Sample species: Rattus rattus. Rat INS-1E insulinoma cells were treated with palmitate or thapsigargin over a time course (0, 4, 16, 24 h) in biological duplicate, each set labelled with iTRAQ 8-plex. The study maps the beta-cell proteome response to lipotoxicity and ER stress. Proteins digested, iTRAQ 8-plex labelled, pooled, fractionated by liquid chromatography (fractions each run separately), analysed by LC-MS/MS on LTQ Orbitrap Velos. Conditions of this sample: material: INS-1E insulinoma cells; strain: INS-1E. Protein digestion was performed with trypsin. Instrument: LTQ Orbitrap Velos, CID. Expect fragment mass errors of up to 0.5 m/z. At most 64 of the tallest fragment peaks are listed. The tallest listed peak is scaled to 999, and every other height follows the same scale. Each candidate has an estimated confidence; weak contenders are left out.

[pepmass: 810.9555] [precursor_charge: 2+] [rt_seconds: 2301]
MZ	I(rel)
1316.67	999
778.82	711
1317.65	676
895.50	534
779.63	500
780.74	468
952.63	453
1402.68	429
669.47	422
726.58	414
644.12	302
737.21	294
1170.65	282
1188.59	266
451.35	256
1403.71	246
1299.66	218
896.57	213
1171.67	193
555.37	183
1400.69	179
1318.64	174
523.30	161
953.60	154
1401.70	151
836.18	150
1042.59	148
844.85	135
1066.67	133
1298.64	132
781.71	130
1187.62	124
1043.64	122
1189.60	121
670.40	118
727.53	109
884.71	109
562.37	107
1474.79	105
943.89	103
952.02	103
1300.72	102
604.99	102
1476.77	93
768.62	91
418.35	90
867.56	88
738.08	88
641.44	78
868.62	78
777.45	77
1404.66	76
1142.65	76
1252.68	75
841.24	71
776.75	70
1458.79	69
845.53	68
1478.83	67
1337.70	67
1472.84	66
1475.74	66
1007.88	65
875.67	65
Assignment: (+42.01)-AALTRNPEFQK(+304.21) (prob. 0.98)
Modifications: acetylation on the N-terminus and an iTRAQ 8-plex tag on K11; Explained intensity: 32%; Bond coverage: 5 of 10; Protein match: Glucose-6-phosphate isomerase (Gpi, Q6P6V0); Precursor neutral mass: 1619.896 Da; Order not shown by the fragments: A1-R5, P7-E8
Assignments: 895.50 = b8 | 952.63 = y5 | 669.47 = b6 | 726.58 = y3 | 1170.65 = b10 | 451.35 = y1 | 896.57 = b8+i | 1171.67 = b10+i | 555.37 = b5 | 953.60 = y5+i | 1042.59 = b9 | 1066.67 = y6 | 1043.64 = b9+i | 670.40 = b6+i | 727.53 = y3+i | 562.37 = y2-NH3 | 867.56 = a8 | 641.44 = a6 | 1142.65 = a10